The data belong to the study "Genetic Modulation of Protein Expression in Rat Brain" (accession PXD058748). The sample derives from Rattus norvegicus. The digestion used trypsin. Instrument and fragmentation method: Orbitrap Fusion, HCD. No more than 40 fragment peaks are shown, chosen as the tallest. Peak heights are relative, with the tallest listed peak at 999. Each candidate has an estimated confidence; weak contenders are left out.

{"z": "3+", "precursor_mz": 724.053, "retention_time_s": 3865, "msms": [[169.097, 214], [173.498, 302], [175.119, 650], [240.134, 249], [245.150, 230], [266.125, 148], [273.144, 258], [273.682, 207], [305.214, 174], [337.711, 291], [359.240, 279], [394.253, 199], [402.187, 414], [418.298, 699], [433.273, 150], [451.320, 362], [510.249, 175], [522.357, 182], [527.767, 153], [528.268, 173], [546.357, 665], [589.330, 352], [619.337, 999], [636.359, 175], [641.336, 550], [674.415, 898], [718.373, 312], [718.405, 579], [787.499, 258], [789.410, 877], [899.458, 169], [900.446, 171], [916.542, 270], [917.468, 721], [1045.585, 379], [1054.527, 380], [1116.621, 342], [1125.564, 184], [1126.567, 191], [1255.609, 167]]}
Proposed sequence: [+304.2071]-LQQLEEAHQAETEALR
Confidence: secure
PTMs: a TMTpro tag on the N-terminus
Formula: C86[13C]7H153N25[15N]2O32
Calculated monoisotopic mass: 2169.1351 Da
Intensity explained: 60%
Bonds covered: 13 of 15
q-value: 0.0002
Source protein: Nuclear mitotic apparatus protein 1 (Numa1, F1LW91)
Species: Rattus norvegicus
Neutral mass: 2169.137 Da
Residues whose order the peaks leave open: T12-E13, A14-L15
Ion assignments: {"674.42": "b3+", "789.41": "y7+", "917.47": "y8+", "418.30": "b1+", "546.36": "b2+", "175.12": "y1+", "1054.53": "y9+", "1045.59": "b6+", "589.33": "y5+", "1116.62": "b7+", "718.37": "y6+", "359.24": "y3+", "916.54": "b5+", "787.50": "b4+", "1126.57": "y10+ iso1", "1125.56": "y10+", "305.21": "intact tag", "528.27": "y9++ iso1", "900.45": "y8-NH3+", "899.46": "y8-H2O+", "527.77": "y9++", "266.13": "internal HQ"}